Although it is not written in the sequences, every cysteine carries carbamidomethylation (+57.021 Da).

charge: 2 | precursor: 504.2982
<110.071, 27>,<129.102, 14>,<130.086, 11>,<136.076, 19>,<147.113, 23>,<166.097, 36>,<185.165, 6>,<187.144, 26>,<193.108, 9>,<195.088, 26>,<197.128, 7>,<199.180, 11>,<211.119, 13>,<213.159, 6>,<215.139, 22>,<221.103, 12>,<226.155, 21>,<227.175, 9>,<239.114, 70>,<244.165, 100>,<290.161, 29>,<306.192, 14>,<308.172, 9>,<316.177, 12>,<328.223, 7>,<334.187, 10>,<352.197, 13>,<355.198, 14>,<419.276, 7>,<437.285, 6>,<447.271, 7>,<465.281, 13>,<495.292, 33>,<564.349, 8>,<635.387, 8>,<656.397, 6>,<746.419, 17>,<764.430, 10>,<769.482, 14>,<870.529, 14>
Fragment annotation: 147.113 y1 +K, 244.165 y2 +P, 656.397 y6, 769.482 y7 +L, 870.529 y8 +T, 239.114 b2 +HT, 352.197 b3 +L, 465.281 b4 +I, 564.349 b5 +V, 635.387 b6 +A, 764.430 b7 +E, 129.102 y1-18, 130.086 y1-17, 226.155 y2-18, 355.198 y3-18, 221.103 b2-18, 334.187 b3-18, 447.271 b4-18, 746.419 b7-18, 211.119 a2, 437.285 a4, 495.292 p-18^2, 185.165 internal-IV-28, 187.144 internal-TL-28, 197.128 internal-TL-18, 199.180 internal-LI-28, 213.159 internal-IV, 215.139 internal-TL, 227.175 internal-LI, 328.223 internal-TLI, 110.071 H immonium
Ranking: {"HTLIVAEPK": 0.99}
Elemental formula: C46H78N12O13
Calculated mass: 1006.5811 Da
Intensity explained: 78%
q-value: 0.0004
Measured neutral mass: 1006.582 Da
Residues whose order the peaks leave open: none

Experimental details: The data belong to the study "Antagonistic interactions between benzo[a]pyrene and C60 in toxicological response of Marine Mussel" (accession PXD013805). Sample organism: Mytilus galloprovincialis. Digestive gland homogenised in RIPA buffer; 100 µg protein digested by FASP with trypsin, STAGE-tip cleanup; nano RSLC separation, positive ESI on Orbitrap Velos Pro, data-dependent top-10 CID, label-free. Experimental condition: material: digestive gland. Enzyme used for proteolysis: trypsin. The mass spectrometer was LTQ Orbitrap Velos.